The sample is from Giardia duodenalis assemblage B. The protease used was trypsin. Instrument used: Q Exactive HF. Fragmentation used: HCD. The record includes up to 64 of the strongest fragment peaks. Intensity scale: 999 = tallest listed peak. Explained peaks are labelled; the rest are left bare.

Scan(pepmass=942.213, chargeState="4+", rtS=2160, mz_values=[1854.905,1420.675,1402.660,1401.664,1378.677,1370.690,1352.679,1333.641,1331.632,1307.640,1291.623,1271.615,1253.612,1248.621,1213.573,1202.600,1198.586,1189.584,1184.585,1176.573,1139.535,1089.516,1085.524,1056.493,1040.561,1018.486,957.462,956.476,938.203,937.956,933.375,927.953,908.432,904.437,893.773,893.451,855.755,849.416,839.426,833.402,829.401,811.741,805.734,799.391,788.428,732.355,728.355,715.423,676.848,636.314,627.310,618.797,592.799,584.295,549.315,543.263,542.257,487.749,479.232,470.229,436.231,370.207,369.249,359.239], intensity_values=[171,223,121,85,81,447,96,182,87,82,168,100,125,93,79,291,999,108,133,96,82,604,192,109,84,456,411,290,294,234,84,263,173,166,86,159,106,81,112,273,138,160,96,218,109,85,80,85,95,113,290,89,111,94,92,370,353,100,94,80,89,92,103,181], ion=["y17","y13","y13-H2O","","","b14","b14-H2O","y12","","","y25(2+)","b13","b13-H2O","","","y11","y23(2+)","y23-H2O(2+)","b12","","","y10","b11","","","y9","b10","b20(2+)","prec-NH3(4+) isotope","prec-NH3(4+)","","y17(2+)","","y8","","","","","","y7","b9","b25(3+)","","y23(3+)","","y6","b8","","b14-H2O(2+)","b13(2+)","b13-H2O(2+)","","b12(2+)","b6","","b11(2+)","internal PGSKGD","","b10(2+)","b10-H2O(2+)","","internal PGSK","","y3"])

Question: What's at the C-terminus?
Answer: R = arginine.

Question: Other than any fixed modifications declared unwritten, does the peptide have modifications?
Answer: No reportable modification.

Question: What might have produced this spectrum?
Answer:
- KPGAETSGTQQVSVPGSKGDPLSHSMIANATEEDIAR, probability 0.99